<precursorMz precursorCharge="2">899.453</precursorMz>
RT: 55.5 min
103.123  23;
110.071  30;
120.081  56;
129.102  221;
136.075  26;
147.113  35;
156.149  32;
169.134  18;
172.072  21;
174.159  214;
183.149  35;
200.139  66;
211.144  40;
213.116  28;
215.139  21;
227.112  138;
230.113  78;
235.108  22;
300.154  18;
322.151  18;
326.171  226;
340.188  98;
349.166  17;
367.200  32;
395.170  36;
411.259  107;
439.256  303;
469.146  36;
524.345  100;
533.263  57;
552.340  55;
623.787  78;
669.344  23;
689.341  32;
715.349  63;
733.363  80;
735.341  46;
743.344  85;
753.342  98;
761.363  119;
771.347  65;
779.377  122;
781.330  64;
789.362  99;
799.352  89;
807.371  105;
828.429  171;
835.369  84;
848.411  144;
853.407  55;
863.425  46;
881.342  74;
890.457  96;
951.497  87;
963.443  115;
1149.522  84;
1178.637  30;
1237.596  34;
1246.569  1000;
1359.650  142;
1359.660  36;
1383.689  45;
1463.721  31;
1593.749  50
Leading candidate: IPEVLPWN(deam)SIDEQTR
Certainty: 0.99
Modified residues: deamidation on N8
Bond coverage: 8 of 14
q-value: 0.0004
Observed mass: 1796.891 Da
Fragment matches: {"a2": 183.149, "b2": 211.144, "int(PEV)": 326.171, "b3": 340.188, "a4": 411.259, "b4": 439.256, "a5": 524.345, "y4": 533.263, "b5": 552.340, "y10²⁺": 623.787, "y7": 848.411, "prec-H2O²⁺": 890.457, "y8": 963.443, "y9": 1149.522, "y10": 1246.569, "y11": 1359.650}

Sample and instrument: Proteins were cut into peptides with trypsin.